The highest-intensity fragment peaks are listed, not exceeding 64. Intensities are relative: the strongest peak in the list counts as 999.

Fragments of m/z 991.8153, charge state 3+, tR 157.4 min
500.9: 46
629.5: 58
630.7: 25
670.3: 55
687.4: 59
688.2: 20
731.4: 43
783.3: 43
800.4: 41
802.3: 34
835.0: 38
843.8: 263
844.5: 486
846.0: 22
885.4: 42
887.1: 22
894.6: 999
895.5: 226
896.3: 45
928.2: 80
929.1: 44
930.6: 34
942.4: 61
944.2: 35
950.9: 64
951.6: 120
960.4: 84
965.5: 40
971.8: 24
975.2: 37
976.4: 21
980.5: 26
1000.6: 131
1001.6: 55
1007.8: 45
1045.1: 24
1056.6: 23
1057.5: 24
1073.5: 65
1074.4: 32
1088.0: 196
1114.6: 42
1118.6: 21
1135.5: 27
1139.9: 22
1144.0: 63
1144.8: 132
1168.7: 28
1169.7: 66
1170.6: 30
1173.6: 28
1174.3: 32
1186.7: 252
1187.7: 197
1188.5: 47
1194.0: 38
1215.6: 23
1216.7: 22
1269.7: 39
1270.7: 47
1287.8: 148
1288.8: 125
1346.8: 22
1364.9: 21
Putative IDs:
1. DANTDAVLC[Carbamidomethyl]ILTPQDMTNPTATAEAIAR, 99%
Modified residues: carbamidomethylation on C9 | Theoretical neutral mass: 2972.4219 Da | Mass error: +0.7 ppm | Explained intensity: 56% | Source protein: Acetyl-CoA synthetase (PAPYR_1269, A0ABQ8UX06) | Protein's organism: Paratrimastix pyriformis | Observed mass: 2972.424 Da | Order taken from the database: D1-V7, P13-D15, P19-R28
Fragment ions: b7 687.4, b7 iso1 688.2, b8 800.4, y16 2+ 843.8, y17 2+ 894.6, b17 2+ 930.6, b9 960.4, y10 1000.6, y10 iso1 1001.6, y19 2+ 1007.8, b10-NH3 1056.6, b10 1073.5, b10 iso1 1074.4, y20 2+ 1088.0, y11 1114.6, b11-H2O 1168.7, b11 1186.7, b11 iso1 1187.7, y12 1215.6, y12 iso1 1216.7, b12-H2O 1269.7, b12 1287.8, b12 iso1 1288.8, y13 1346.8

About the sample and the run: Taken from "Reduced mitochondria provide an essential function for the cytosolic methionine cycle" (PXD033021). The sample under study is from Paratrimastix pyriformis. Conditions of this sample: material: cells; tmt channels: differential centrifugation subcellular fractions (LOPIT). Proteolytic enzyme: trypsin. The spectra come from Orbitrap Fusion, and fragmentation was by CID. Fragment tolerance: 0.5 m/z.